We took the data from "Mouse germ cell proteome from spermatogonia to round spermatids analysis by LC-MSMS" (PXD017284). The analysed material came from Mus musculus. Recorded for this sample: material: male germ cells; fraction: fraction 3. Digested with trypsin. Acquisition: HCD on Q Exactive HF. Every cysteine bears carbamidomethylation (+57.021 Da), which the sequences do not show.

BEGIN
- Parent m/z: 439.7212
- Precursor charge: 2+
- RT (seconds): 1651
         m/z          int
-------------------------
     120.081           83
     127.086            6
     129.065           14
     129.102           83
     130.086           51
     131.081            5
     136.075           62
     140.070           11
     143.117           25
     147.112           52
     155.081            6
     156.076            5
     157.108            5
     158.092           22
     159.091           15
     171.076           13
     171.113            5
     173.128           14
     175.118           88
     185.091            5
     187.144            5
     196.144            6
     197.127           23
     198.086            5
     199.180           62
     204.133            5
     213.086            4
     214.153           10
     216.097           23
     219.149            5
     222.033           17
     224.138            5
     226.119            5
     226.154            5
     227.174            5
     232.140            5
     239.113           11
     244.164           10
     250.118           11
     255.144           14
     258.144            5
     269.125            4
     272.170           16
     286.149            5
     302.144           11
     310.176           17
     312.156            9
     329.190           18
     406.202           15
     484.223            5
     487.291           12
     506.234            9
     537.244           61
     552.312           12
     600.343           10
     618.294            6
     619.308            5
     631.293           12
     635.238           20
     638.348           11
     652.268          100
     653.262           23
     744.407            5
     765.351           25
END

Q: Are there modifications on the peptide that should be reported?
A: No, none to report.

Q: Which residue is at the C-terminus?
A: Arginine, R.

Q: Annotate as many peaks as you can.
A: y1 (175.118), y2 (232.140), y4 (406.202), y5 (537.244), y5++ (269.125), y6 (652.268), y7 (765.351), b2 (227.174), y1-H2O (157.108), y1-NH3 (158.092), y3-NH3 (302.144), y6-NH3 (635.238), a2 (199.180)

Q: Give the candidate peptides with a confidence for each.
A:
* LLDMSSGR - 0.99

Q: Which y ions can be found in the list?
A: y1, y2, y4, y5, y6 and y7.

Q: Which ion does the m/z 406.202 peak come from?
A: m/z 406.202 represents y4, namely the last 4 residues (SSGR), charge 1+.

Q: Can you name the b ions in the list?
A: b2.

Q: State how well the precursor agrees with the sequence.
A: -5.6 ppm, based on a calculated m/z of 439.7237.